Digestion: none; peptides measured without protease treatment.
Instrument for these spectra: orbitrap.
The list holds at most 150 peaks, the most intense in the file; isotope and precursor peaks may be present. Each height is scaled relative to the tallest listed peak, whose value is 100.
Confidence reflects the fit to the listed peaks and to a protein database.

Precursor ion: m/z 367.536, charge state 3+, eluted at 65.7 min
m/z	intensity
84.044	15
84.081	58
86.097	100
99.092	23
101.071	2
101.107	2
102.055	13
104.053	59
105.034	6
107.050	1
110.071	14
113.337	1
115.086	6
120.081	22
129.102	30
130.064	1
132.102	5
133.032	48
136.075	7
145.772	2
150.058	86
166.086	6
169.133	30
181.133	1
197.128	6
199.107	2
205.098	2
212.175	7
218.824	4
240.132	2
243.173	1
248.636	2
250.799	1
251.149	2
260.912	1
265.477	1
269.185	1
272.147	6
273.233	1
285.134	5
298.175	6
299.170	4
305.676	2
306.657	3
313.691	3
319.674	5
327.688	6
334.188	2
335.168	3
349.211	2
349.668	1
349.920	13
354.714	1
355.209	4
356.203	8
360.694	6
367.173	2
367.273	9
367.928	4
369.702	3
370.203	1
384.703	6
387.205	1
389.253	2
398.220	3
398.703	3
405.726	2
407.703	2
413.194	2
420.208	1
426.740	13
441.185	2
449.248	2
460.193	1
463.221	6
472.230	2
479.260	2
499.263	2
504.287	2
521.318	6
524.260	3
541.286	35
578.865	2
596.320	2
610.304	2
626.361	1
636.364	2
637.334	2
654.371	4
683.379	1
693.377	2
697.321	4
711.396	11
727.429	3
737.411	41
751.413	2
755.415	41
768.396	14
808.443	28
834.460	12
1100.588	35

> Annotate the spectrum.
150.058,y_1 +M
541.286,b_4
654.371,b_5 +L
327.688,b_5^2
755.415,b_6 +T
426.740,b_7^2 +P
240.132,b_2-NH3
120.081,b_2-H2O^2
387.205,b_3-NH3
524.260,b_4-NH3
636.364,b_5-H2O
737.411,b_6-H2O
369.702,b_6-NH3^2
834.460,b_7-H2O
101.107,a_1
1100.588,precursor
169.133,PV-CO internal
197.128,PV internal
199.107,TP internal
251.149,HL internal
285.134,FH internal
298.175,TPV internal
398.220,FHL internal
413.194,QFH internal
449.248,HLTP internal
499.263,FHLT internal
84.044,imm Q-NH3
84.081,imm K-NH3
86.097,imm L/I
101.071,imm Q
104.053,imm M
110.071,imm H
370.203,b_6-NH3^2 M+1

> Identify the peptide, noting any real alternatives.
KQFHLTPVM [99%]